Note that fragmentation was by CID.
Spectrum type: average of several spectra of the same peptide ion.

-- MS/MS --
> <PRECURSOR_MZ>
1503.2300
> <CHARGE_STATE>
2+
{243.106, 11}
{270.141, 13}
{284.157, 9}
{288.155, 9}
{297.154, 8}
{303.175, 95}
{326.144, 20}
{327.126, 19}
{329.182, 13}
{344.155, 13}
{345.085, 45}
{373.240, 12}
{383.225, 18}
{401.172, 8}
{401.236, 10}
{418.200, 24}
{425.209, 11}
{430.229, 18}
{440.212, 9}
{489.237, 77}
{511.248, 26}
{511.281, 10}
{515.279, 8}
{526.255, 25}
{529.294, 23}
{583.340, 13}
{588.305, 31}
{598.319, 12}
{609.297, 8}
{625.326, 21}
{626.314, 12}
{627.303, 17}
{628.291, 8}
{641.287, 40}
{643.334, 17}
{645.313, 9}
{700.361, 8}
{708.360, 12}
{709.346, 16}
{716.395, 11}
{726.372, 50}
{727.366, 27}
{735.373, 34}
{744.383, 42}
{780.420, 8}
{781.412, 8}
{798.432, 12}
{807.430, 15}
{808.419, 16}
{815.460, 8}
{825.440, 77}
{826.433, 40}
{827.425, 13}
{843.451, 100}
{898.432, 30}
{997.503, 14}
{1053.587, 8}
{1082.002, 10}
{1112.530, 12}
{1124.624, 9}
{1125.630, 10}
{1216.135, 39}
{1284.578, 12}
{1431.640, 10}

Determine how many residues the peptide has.
27 residues in total.

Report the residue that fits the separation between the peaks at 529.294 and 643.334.
A gap of 114.040 fits asparagine (N), residue mass 114.043.

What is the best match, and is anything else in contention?
VTSLQNTVPLATFSDFGDDVYFVADQR
Reliability: confident, 99%
Not ruled out: none in contention

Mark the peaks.
y2: 303.175
y3: 418.200
y4: 489.237
y5: 588.305
y6: 735.373
y7: 898.432
y8: 997.503
y9: 1112.530
y11: 1284.578
y12: 1431.640
y19++: 1082.002
b3: 288.155
b4: 401.236
b5: 529.294
b6: 643.334
b7: 744.383
b8: 843.451
b10: 1053.587
b11: 1124.624
y3-NH3: 401.172
b3-H2O: 270.141
b4-H2O: 383.225
b5-H2O: 511.281
b6-H2O: 625.326
b6-NH3: 626.314
b7-H2O: 726.372
b8-H2O: 825.440
a4: 373.240
a7: 716.395
a8: 815.460
int(QN): 243.106
int(QNT-H2O): 326.144
int(SLQ): 329.182
int(QNT): 344.155
int(TSLQ): 430.229
b7-H2O iso1: 727.366
b8-H2O iso1: 826.433
b8-H2O iso2: 827.425
b11 iso1: 1125.630

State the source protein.
Polyamine oxidase 1 (MPAO1, O64411), residues 205 to 231.

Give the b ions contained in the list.
b3, b4, b5, b6, b7, b8, b10 and b11.